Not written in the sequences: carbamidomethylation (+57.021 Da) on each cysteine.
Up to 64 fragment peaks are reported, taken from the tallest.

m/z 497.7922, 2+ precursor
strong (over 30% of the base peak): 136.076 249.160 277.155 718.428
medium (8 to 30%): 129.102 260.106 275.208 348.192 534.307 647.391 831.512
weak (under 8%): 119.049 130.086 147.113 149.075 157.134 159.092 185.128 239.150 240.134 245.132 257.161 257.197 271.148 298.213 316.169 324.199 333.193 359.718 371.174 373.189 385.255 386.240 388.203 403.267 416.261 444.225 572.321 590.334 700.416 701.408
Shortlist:
  YLALMQKK: 99%
Mods: none
Error: +1.7 ppm
Intensity explained: 92%
Bond coverage: 7 of 7
Protein match: RUN and FYVE domain-containing protein 1 (RUFY1, Q96T51)
Order not fixed by the main ion series: none
Interpreted peaks: 718.428 [y6], 136.076 [imm(Y)], 249.160 [a2], 277.155 [b2], 647.391 [y5], 534.307 [y4], 831.512 [y7], 275.208 [y2], 260.106 [internal-MQ], 348.192 [b3], 129.102 [y1-H2O], 403.267 [y3], 185.128 [internal-LA], 416.261 [y7(2+)], 257.161 [internal-QK], 157.134 [internal-LA-CO], 359.718 [y6(2+)], 147.113 [y1], 386.240 [y3-NH3], 444.225 [internal-ALMQ], 385.255 [y3-H2O], 316.169 [internal-ALM], 130.086 [y1-NH3], 388.203 [internal-MQK], 373.189 [internal-LMQ], 701.408 [y6-NH3], 298.213 [internal-LAL], 324.199 [y5(2+)], 257.197 [y2-H2O], 245.132 [internal-LM]

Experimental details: Source organism: Homo sapiens. Ion dissociation was performed by HCD.